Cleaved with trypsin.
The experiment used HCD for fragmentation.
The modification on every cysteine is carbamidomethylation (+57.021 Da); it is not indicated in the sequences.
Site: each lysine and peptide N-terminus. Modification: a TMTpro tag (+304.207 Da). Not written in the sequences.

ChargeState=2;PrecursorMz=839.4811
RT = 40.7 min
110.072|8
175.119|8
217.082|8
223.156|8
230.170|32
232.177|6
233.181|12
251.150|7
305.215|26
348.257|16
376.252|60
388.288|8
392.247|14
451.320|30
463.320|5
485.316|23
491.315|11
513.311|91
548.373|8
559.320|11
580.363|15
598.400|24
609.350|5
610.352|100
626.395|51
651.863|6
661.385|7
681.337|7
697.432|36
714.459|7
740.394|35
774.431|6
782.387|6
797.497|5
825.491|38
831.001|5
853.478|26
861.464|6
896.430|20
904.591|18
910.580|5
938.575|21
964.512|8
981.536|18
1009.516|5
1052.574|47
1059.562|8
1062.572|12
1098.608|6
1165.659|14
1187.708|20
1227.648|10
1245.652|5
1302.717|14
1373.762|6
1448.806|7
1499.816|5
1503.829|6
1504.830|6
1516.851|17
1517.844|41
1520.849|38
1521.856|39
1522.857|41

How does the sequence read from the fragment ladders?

For precursor m/z 839.4811 and charge 2+: neutral mass 1676.948 Da.

Reading from the C-terminal end, the y series starts at water plus a proton (19.018):
y1 451.320: +432.302 = K(+304.21)
y2 580.363: +129.043 = E
y3 740.394: +160.031 = C(+57.02)
y4 853.478: +113.084 = L/I
y5 981.536: +128.058 = Q
y6 1052.574: +71.038 = A
y7 1165.659: +113.085 = L/I
y8 1302.717: +137.058 = H
Step from the final y ion to the whole peptide (MH+): 375.24 = A with the terminal +304.21

b series (read from the N-terminus; start 1.007, a proton):
b1 376.252: +375.245 = A with the terminal +304.21
b2 513.311: +137.059 = H
b3 626.395: +113.084 = L/I
b4 697.432: +71.037 = A
b5 825.491: +128.059 = Q
b6 938.575: +113.084 = L/I
b7 1098.608: +160.033 = C(+57.02)
b8 1227.648: +129.040 = E
From the end of the b ladder to the whole peptide (MH+, less water): 432.30 = K(+304.21)

The matched peptide reads AHIAQLCEK and has a calculated mass of 1676.953 Da. The mass differences alone cannot distinguish L from I.

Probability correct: 99%
Interpreted peaks: immonium H at 110.072, int HI-CO at 223.156, int HI at 251.150, intact tag at 305.215, a1 at 348.257, b1 at 376.252, y1 at 451.320, a2 at 485.316, b2 at 513.311, y2 at 580.363, a3 at 598.400, b3 at 626.395, y8++ at 651.863, b4 at 697.432, y3 at 740.394, a5 at 797.497, b5 at 825.491, y4 at 853.478, a6 at 910.580, b6 at 938.575, y5-NH3 at 964.512, y5 at 981.536, y6 at 1052.574, b7 at 1098.608, y7 at 1165.659, b8 at 1227.648, y8 at 1302.717